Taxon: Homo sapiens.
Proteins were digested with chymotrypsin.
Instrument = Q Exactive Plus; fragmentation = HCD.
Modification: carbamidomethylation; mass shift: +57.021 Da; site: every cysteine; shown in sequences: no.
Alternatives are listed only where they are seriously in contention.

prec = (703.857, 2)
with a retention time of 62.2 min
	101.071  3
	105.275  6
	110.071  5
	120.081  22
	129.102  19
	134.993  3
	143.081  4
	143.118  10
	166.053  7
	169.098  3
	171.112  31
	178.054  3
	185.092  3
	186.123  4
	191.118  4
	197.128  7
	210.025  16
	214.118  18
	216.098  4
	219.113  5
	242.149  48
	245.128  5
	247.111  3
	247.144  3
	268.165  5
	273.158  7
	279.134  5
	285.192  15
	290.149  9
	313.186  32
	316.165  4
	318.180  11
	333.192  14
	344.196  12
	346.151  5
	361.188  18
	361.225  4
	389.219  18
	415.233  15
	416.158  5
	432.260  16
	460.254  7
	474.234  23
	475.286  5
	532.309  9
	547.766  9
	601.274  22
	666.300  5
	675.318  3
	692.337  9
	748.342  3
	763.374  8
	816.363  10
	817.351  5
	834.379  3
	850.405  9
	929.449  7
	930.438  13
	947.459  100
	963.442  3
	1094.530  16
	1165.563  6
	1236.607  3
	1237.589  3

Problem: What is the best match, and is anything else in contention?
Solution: VAAAFPSACGKTNL [very strong, 99%]

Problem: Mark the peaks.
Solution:
ion	m/z
immonium F	120.081
internal AA	143.081
a2	143.118
b2	171.112
internal PS	185.092
internal GK	186.123
internal AF-CO	191.118
internal AAA	214.118
internal TN	216.098
internal AF	219.113
b3	242.149
internal FP	245.128
a4	285.192
internal AAF	290.149
b4	313.186
internal AFP	316.165
internal CGK	346.151
internal AAAF	361.188
internal PSAC	416.158
a5	432.260
b5	460.254
y9(2+)	474.234
y4	475.286
y5	532.309
y10(2+)	547.766
internal PSACGK	601.274
y6-NH3	675.318
y6	692.337
y7	763.374
y8	850.405
y9-H2O	929.449
y9-NH3	930.438
y9	947.459
y10	1094.530
y11	1165.563
y12	1236.607

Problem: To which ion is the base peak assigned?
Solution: It is y9 at m/z 947.459: the last 9 residues (PSACGKTNL), charge 1+.

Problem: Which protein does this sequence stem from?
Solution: Phosphoenolpyruvate carboxykinase [GTP], mitochondrial (PCK2, Q16822), residues 298 to 311.

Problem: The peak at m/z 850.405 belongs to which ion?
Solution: m/z 850.405 is identified as y8, representing the last 8 residues (SACGKTNL), charge 1+.